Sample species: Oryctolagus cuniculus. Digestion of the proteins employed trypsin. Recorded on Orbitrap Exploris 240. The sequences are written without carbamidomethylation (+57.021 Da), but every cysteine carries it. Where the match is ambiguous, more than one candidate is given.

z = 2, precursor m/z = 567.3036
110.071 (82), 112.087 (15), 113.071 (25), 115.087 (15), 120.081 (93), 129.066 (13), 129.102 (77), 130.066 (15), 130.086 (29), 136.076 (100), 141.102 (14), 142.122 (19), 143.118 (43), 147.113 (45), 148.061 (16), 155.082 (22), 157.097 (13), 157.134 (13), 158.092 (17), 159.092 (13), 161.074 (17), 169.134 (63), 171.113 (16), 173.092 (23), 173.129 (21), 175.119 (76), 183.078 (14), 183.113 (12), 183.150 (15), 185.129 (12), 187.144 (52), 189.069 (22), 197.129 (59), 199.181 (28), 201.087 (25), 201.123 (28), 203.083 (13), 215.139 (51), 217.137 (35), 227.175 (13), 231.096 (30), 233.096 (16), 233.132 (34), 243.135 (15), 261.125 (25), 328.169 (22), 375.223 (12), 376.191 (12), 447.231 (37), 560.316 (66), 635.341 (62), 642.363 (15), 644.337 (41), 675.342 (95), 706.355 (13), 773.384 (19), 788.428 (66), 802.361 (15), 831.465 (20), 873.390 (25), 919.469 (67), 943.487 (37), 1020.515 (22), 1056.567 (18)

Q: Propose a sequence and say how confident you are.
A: LTMLDIASNR - firm, 99%

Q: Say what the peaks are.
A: 675.34 [y6] | 175.12 [y1] | 919.47 [y8] | 788.43 [y7] | 560.32 [y5] | 197.13 [b2-H2O] | 187.14 [a2] | 215.14 [b2] | 447.23 [y4] | 328.17 [b3-H2O] | 1020.52 [y9] | 158.09 [y1-NH3] | 112.09 [imm R-NH3] | 376.19 [y3]
Probable second peptide in the scan: EAVTEILGIEPDREK, 3+, precursor 566.97. Ions: 147.11 [y1] | 201.09 [b2] | 644.34 [y5] | 773.38 [y6] | 943.49 [y8] | 1056.57 [y9]